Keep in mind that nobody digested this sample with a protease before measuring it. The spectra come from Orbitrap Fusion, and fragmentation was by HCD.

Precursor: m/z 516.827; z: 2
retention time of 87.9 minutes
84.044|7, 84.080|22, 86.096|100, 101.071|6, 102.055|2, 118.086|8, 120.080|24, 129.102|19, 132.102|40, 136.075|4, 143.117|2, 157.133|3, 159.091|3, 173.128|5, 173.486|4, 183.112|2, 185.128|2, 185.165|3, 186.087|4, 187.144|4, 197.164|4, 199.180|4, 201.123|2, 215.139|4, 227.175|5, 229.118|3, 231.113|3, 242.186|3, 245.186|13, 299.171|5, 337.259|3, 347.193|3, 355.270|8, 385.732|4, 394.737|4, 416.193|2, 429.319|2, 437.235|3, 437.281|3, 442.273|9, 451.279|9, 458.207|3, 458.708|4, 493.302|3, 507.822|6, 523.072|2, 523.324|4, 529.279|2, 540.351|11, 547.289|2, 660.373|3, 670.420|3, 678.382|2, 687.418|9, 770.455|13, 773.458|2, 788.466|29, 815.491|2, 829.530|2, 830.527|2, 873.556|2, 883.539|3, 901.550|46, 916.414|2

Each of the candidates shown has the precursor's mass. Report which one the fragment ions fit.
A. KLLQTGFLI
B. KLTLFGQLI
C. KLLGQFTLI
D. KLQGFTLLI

C fits best. Totals of matched b and y ions: 9 for A, 7 for B, 12 for C and 7 for D.

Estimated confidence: confident
Explained peaks: 84.044 immonium Q-NH3, 84.080 immonium K-NH3, 86.096 immonium L/I, 101.071 immonium Q, 120.080 immonium F, 132.102 y1, 186.087 int(GQ), 187.144 int(TL-CO), 215.139 int(TL), 227.175 y2-H2O, 242.186 b2, 245.186 y2, 299.171 int(LGQ), 337.259 b3-H2O, 355.270 b3, 385.732 b7-H2O++, 394.737 b7++, 442.273 b8-H2O++, 451.279 b8++, 493.302 y4, 507.822 p-H2O++, 523.324 b5-NH3, 540.351 b5, 660.373 y6-H2O, 678.382 y6, 687.418 b6, 770.455 b7-H2O, 773.458 y7-H2O, 788.466 b7, 873.556 a8, 883.539 b8-H2O, 901.550 b8